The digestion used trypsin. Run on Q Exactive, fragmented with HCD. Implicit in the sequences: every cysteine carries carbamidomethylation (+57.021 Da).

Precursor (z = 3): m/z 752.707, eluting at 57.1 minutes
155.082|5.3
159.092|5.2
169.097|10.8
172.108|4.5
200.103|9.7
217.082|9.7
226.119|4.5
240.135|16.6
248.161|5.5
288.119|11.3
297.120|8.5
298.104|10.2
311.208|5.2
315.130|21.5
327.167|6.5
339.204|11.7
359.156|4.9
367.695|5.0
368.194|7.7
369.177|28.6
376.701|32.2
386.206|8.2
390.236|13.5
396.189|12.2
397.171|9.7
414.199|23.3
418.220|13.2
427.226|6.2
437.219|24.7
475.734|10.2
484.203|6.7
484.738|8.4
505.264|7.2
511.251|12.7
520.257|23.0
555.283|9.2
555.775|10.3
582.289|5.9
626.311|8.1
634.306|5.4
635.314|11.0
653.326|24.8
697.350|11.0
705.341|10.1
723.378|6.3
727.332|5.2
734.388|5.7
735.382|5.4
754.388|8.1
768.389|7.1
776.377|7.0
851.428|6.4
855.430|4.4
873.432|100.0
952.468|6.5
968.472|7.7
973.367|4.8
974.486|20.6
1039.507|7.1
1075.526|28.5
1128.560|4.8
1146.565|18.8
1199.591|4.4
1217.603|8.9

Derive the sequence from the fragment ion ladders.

Precursor m/z = 752.707, charge = 3+, neutral mass = 2255.099 Da.

The y series goes from the C-terminus, and its starting value is water plus a proton (19.018):
y2 248.161: +229.143 = a gap (could be K + T, in either order)
y4 390.236: +142.075 = perhaps A + A
y5 505.264: +115.028 = D
y6 634.306: +129.042 = E
y7 705.341: +71.035 = A
y8 776.377: +71.036 = A
y9 873.432: +97.055 = P
y10 974.486: +101.054 = T
y11 1075.526: +101.040 = T
y12 1146.565: +71.039 = A
y13 1217.603: +71.038 = A
Difference between MH+ and the last y ion: 1038.50 = unidentified residues

The b ladder begins at 1.007 (a proton) and is read from the N-terminus:
b2 200.103: +199.096 = a gap (could be A + Q, in either order)
b3 315.130: +115.027 = D
b4 414.199: +99.069 = V
b5 511.251: +97.052 = P
b6 582.289: +71.038 = A
b7 653.326: +71.037 = A
b? 968.472: +315.146 = unidentified residues
b? 1039.507: +71.035 = A

These singly charged ions give only part of the sequence: [199.096]DVPAA[315.146]AAATTPAAED[142.075][229.143].

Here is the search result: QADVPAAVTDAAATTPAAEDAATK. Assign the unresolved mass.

199.096 Da is QA, whose residues add up to 199.096.
315.146 Da is VTD, whose residues add up to 315.143.
142.075 Da is AA, whose residues add up to 142.074.
229.143 Da is TK, whose residues add up to 229.143.
Its calculated mass is 2255.092 Da, and the precursor gives 2255.099.

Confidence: 99%
Explained peaks: 248.161 -> y2, 390.236 -> y4, 505.264 -> y5, 634.306 -> y6, 705.341 -> y7, 776.377 -> y8, 873.432 -> y9, 437.219 -> y9^2, 974.486 -> y10, 1075.526 -> y11, 1146.565 -> y12, 1217.603 -> y13, 200.103 -> b2, 315.130 -> b3, 414.199 -> b4, 511.251 -> b5, 582.289 -> b6, 653.326 -> b7, 968.472 -> b10, 1039.507 -> b11, 855.430 -> y9-18, 1128.560 -> y12-18, 1199.591 -> y13-18, 297.120 -> b3-18, 298.104 -> b3-17, 396.189 -> b4-18, 397.171 -> b4-17, 635.314 -> b7-18, 734.388 -> b8-18, 172.108 -> a2, 386.206 -> a4, 169.097 -> int. PA, 217.082 -> int. TD, 240.135 -> int. PAA, 288.119 -> int. TDA, 339.204 -> int. VPAA, 359.156 -> int. TDAA, 369.177 -> int. PAAE, 484.203 -> int. PAAED